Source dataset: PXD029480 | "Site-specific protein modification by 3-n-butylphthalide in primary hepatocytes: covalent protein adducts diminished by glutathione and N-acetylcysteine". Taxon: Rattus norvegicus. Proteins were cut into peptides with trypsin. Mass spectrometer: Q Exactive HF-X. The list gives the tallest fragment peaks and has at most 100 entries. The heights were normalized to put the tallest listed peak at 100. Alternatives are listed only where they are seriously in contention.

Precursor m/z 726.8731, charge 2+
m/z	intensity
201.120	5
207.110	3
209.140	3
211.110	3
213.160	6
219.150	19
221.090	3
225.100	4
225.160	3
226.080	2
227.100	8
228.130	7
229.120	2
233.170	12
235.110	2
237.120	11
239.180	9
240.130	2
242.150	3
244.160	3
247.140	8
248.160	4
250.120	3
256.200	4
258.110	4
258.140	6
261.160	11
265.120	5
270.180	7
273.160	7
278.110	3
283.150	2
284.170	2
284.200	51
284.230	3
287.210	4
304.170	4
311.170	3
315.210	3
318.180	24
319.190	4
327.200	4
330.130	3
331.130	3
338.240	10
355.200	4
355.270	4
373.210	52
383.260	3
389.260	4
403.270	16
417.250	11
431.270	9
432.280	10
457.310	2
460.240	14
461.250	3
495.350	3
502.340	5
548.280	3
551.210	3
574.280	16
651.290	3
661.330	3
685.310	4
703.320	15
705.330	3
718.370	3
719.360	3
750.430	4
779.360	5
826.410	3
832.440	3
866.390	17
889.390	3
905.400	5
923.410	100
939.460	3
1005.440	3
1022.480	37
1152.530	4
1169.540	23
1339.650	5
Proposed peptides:
1) LGLFVGYENSPEK	0.99
Modifications: none | Formula: C67H101N15O21 | Precursor mass error: +1.4 ppm | Matched intensity: 64% | Bonds covered: 9 of 12 | Protein match: medium-chain acyl-CoA ligase (Acsm1, A0A0G2K125) | Residues: 506-518 | Observed mass: 1451.732 Da | Specificity: one end was not made by the enzyme
Annotated peaks: 221.090 (int(GY)) | 256.200 (a3) | 258.140 (y2-18) | 261.160 (int(LF)) | 284.200 (b3) | 318.180 (int(GLF)) | 355.200 (y3-18) | 373.210 (y3) | 403.270 (a4) | 417.250 (int(GLFV)) | 431.270 (b4) | 460.240 (y4) | 574.280 (y5) | 661.330 (y12-18^2+) | 685.310 (y6-18) | 703.320 (y6) | 718.370 (p-17^2+) | 750.430 (b7) | 866.390 (y7) | 905.400 (y8-18) | 923.410 (y8) | 1005.440 (y9-17) | 1022.480 (y9) | 1152.530 (y10-17) | 1169.540 (y10) | 1339.650 (y12)